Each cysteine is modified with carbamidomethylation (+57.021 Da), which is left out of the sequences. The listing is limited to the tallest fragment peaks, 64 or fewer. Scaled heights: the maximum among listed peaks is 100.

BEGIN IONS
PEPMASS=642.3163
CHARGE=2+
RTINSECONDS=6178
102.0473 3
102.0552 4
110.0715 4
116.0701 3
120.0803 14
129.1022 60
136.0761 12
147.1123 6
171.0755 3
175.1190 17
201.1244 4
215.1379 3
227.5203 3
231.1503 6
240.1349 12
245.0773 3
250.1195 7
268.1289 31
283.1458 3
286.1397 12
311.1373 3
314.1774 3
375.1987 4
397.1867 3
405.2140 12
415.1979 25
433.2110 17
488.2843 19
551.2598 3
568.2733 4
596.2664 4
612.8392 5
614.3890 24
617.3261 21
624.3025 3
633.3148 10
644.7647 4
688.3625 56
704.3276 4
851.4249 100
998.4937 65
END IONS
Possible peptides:
#1 EK[Formyl]FYAELAER (0.50)
#2 [Formyl]-EKFYAELAER (0.40)
From protein: Cytochrome c oxidase subunit 9, mitochondrial (COX9, P07255)
Protein positions: 45-54
Organism: Saccharomyces cerevisiae
Neutral mass: 1282.618 Da
Ions assigned (first sequence):
- y7, 851.4249
- y8, 998.4937
- y6, 688.3625
- b2-H2O, 268.1289
- b3-H2O, 415.1979
- y5, 617.3261
- y4, 488.2843
- b3, 433.2110
- y1, 175.1190
- F immonium, 120.0803
- b2, 286.1397
- a3, 405.2140
- Y immonium, 136.0761
- precursor-H2O^2, 633.3148
- y3, 375.1987
- a1, 102.0552
- a4, 568.2733
- b4, 596.2664
- internal-FY, 311.1373
- internal-FY-CO, 283.1458

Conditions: This sample is of Saccharomyces cerevisiae origin. Conditions of this sample: material: mitochondria. Protease: trypsin. The mass spectrometer was Orbitrap Exploris 480.